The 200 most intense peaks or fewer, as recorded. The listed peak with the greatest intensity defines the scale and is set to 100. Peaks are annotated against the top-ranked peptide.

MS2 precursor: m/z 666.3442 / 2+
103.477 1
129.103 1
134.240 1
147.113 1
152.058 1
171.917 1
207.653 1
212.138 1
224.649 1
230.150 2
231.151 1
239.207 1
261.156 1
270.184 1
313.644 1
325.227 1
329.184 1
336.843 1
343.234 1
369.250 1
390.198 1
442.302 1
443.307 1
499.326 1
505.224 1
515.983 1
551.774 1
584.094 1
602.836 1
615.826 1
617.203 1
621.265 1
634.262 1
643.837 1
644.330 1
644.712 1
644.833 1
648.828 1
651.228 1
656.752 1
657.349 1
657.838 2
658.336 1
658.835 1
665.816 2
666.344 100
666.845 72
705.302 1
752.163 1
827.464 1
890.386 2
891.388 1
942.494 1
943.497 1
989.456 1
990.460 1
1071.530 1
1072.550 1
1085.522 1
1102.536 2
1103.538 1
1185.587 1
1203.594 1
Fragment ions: p²⁺ at 666.344, p²⁺ M+1 at 666.845, y10 at 1102.536, y8 at 890.386, b2 at 230.150, p-NH3²⁺ at 657.838, y9 at 989.456, b4 at 442.302, y10 M+1 at 1103.538, p-H2O²⁺ at 657.349, y2 at 261.156, y8 M+1 at 891.388, b9 at 942.494, b3 at 343.234, y1-H2O at 129.103, p-NH3²⁺ M+1 at 658.336, y3 at 390.198, b10 at 1071.530, y9 M+1 at 990.460, b8 at 827.464, y6 at 705.302, b9 M+1 at 943.497, b3-H2O at 325.227, y4 at 505.224, b4 M+1 at 443.307, y1 at 147.113, b5 at 499.326, b11 at 1185.587, b2-H2O at 212.138, y11²⁺ at 615.826, p-NH3²⁺ M+2 at 658.835, b2 M+1 at 231.151, y5 at 634.262, y10-NH3 at 1085.522, int. LVG at 270.184, y10²⁺ at 551.774
Best match: TKLVGQAEDENK
Reliability: firm
Other possibilities: -
Calculated mass: 1330.6729 Da; Mass error: +0.7 ppm; Matched intensity: 97%; Cleavages seen: 11 of 11; Measured neutral mass: 1330.674 Da

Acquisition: Experimental condition: run type: standard. Fragmentation used: HCD. Source: synthetic peptides.